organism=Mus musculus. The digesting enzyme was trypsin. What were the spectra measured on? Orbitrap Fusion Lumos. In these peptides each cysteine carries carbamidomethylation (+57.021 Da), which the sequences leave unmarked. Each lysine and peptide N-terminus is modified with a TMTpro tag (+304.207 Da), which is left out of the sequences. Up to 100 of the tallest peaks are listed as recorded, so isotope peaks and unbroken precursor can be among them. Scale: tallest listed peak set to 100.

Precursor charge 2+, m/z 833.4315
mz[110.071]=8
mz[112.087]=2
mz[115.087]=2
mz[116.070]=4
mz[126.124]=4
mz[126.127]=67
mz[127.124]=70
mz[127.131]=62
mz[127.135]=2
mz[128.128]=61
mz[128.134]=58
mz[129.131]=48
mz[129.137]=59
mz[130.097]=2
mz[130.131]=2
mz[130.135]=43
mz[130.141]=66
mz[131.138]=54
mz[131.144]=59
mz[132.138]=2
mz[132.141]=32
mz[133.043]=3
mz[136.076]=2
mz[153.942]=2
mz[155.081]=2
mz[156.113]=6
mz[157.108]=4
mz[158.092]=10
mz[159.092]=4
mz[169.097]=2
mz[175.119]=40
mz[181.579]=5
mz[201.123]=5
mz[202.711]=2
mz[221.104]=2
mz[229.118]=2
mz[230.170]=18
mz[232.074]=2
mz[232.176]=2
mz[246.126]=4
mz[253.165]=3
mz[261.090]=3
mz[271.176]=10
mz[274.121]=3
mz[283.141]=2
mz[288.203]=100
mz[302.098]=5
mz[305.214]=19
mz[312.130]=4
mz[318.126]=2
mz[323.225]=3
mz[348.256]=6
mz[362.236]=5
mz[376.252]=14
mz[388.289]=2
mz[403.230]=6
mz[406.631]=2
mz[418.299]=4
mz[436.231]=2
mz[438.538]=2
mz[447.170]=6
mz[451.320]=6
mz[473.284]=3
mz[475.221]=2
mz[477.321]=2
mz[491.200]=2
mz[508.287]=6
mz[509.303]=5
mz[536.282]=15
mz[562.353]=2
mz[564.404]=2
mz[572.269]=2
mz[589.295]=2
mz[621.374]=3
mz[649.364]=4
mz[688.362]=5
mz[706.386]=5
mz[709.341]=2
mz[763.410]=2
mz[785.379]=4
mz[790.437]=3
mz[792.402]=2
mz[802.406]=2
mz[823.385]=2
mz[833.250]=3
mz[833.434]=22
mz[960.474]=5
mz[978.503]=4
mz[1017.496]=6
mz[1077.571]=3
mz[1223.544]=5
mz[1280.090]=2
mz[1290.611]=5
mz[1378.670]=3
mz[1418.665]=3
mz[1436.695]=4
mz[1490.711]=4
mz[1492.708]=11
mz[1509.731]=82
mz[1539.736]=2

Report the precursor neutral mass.
The value is 1664.848 Da, the product of (m/z − 1.00728) and 2.

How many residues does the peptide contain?
Residue count: 13.

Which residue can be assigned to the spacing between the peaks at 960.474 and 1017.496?
The separation is 57.022, consistent with glycine (G) at residue mass 57.021.

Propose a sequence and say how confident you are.
ACIGGTNVGEDIR
Match confidence: very high

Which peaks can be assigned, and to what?
* 112.087 = R-17 immonium
* 126.124 = reporter ion
* 126.127 = reporter ion
* 127.124 = reporter ion
* 127.131 = reporter ion
* 127.135 = reporter ion
* 128.128 = reporter ion
* 128.134 = reporter ion
* 129.131 = reporter ion
* 129.137 = reporter ion
* 130.131 = reporter ion
* 130.135 = reporter ion
* 130.141 = reporter ion
* 131.138 = reporter ion
* 131.144 = reporter ion
* 132.138 = reporter ion
* 132.141 = reporter ion
* 133.043 = C(cam) immonium
* 157.108 = y1-18
* 158.092 = y1-17
* 175.119 = y1
* 201.123 = DI-28 internal
* 229.118 = DI internal
* 246.126 = CI-28 internal
* 271.176 = y2-17
* 274.121 = CI internal
* 288.203 = y2
* 302.098 = GED internal
* 305.214 = tag ion
* 348.256 = a1
* 376.252 = b1
* 403.230 = y3
* 508.287 = a2
* 536.282 = b2
* 572.269 = y5-17
* 589.295 = y5
* 621.374 = a3
* 649.364 = b3
* 688.362 = y6
* 706.386 = b4
* 763.410 = b5
* 785.379 = y7-17
* 802.406 = y7
* 833.434 = precursor^2+
* 960.474 = y9
* 978.503 = b7
* 1017.496 = y10
* 1077.571 = b8
* 1290.611 = y12
* 1378.670 = b11

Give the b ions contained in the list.
b1, b2, b3, b4, b5, b7, b8 and b11.

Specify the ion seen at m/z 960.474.
You are looking at y9 at m/z 960.474, which corresponds to the last 9 residues (GTNVGEDIR), charge 1+.